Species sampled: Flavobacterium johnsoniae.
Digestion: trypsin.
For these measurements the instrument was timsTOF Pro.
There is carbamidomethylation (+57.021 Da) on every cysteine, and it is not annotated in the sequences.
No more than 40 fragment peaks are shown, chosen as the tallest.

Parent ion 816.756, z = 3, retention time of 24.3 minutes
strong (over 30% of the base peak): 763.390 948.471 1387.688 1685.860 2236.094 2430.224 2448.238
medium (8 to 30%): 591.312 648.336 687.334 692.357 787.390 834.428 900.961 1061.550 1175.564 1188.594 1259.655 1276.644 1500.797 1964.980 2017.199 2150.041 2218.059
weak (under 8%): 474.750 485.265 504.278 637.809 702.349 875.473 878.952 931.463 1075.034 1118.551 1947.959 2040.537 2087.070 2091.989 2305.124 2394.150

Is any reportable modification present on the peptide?
The answer is no.

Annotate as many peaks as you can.
504.278 = y4, 591.312 = y5 +S, 692.357 = y6 +T, 763.390 = y7 +A, 834.428 = y8 +A, 948.471 = y9 +N, 474.750 = y9(2+), 1061.550 = y10 +I, 787.390 = y15(2+), 900.961 = y17(2+) +AR, 1075.034 = y20(2+) +GQY, 2236.094 = y21 +S, 1118.551 = y21(2+), 485.265 = b5, 648.336 = b6 +Y, 875.473 = b8 +AR, 1188.594 = b11 +PTD, 1259.655 = b12 +A, 1387.688 = b13 +Q, 1500.797 = b14 +I, 1685.860 = b16 +NA, 878.952 = b17(2+) +A, 931.463 = y9-17, 2218.059 = y21-18, 702.349 = b7-17, 2448.238 = p

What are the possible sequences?
VLSGQYARPTDAQINAATSQTQK (confidence 99%)

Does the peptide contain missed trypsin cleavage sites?
It has none.

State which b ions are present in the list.
b5, b6, b8, b11, b12, b13, b14, b16 and b17.